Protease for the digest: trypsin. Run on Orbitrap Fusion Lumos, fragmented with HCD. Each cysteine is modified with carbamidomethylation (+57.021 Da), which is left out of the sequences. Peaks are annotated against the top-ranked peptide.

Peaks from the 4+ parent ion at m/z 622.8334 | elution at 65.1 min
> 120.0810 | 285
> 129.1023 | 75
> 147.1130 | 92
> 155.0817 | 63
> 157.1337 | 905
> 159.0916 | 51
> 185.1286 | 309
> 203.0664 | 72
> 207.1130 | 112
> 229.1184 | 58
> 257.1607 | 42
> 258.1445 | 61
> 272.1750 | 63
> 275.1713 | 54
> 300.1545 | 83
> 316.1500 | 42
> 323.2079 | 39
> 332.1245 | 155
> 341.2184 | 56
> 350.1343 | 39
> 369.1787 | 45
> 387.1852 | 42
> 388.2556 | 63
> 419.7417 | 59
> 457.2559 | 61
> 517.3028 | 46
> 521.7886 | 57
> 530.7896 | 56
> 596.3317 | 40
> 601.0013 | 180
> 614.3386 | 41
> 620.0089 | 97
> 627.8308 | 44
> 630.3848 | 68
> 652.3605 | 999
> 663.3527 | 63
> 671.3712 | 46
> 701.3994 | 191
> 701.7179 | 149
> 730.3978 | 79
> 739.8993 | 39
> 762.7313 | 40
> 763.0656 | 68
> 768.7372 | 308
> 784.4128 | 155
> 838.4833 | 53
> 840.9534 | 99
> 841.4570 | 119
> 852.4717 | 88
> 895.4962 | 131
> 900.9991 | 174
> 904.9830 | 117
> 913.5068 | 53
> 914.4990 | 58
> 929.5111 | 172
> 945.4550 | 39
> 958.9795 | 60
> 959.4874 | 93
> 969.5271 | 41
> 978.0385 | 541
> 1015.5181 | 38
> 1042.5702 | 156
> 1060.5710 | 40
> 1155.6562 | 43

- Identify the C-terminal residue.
  It is lysine (K).

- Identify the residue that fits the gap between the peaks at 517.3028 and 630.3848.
  A difference of 113.0820 is observed; it matches leucine or isoleucine (L/I), residue mass 113.0841.

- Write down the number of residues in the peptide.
  Residues: 22.

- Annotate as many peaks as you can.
  147.1130 [y1] | 275.1713 [y2] | 388.2556 [y3] | 517.3028 [y4] | 630.3848 [y5] | 838.4833 [y7] | 419.7417 [y7^2+] | 895.4962 [y8] | 1042.5702 [y9] | 521.7886 [y9^2+] | 1155.6562 [y10] | 671.3712 [y11^2+] | 739.8993 [y12^2+] | 852.4717 [y14^2+] | 900.9991 [y15^2+] | 601.0013 [y15^3+] | 929.5111 [y16^2+] | 620.0089 [y16^3+] | 978.0385 [y17^2+] | 652.3605 [y17^3+] | 730.3978 [y19^3+] | 768.7372 [y20^3+] | 185.1286 [b2] | 300.1545 [b3] | 387.1852 [b4] | 129.1023 [y1-H2O] | 257.1607 [y2-H2O] | 258.1445 [y2-NH3] | 969.5271 [y17-NH3^2+] | 369.1787 [b4-H2O] | 157.1337 [a2] | 155.0817 [int. PG] | 203.0664 [int. DS] | 229.1184 [int. LD] | 316.1500 [int. LDS] | 323.2079 [int. PPK] | 332.1245 [int. DSF-H2O] | 350.1343 [int. DSF] | 614.3386 [int. PGPPKH] | 120.0810 [imm F] | 159.0916 [imm W]

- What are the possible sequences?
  {"ALDSFPGPPKHWLFGHALEIQK": "99%"}

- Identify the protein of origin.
  Cytochrome P450 4B1 (Cyp4b1, Q64462), residues 42 to 63.

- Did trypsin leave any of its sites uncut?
  The count is 1, after K10.